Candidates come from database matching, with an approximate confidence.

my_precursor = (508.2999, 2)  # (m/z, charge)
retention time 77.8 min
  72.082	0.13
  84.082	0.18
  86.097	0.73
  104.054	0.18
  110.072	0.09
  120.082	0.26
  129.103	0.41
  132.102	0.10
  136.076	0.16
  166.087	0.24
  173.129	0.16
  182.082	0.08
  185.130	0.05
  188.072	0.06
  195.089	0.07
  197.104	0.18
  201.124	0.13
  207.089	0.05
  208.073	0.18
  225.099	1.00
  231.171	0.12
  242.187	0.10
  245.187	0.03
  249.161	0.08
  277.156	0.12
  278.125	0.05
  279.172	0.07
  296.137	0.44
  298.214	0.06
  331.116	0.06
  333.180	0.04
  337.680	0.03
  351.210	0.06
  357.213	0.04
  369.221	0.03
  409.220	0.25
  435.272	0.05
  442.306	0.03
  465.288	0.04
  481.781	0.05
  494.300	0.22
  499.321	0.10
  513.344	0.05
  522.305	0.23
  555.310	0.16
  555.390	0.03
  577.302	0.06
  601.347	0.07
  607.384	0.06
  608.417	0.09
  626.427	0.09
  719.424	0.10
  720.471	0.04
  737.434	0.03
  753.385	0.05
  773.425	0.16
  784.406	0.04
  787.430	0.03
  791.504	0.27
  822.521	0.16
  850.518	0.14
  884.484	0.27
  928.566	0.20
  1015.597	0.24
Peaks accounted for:
- 166.087: y1
- 279.172: y2
- 494.300: y4
- 607.384: y5
- 720.471: y6
- 791.504: y7
- 928.566: y8
- 225.099: b2
- 296.137: b3
- 409.220: b4
- 522.305: b5
- 737.434: b7
- 369.221: b7^2+
- 850.518: b8
- 207.089: b2-H2O
- 278.125: b3-H2O
- 719.424: b7-H2O
- 197.104: a2
- 822.521: a8
- 1015.597: parent
- 173.129: internal-SL-CO
- 185.130: internal-AL
- 201.124: internal-SL
- 242.187: internal-IK
- 298.214: internal-ALI
- 435.272: internal-HALI
- 442.306: internal-LIKS
- 84.082: Imm-K-NH3
- 86.097: Imm-L/I
- 110.072: Imm-H
- 120.082: Imm-F
Assignment: SHALIKSLF
Confidence: confident
Mods: none; Precursor mass error: -1.0 ppm; Backbone bonds with an ion: 7 of 8; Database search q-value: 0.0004; From protein: Unconventional myosin-Ib (MYO1B, O43795); Species: Homo sapiens

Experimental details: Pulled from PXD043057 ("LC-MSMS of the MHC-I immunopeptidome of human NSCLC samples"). Taxonomy: Homo sapiens. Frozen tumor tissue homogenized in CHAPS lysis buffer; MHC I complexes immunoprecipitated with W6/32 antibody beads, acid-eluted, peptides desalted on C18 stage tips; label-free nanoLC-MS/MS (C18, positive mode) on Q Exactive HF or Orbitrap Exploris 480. Conditions of this sample: material: lung tumor tissue; clinical group: non-small cell lung carcinoma; extract: MHC class I immunoprecipitation (W6/32), eluted peptides. The experiment did not involve protease digestion of the sample.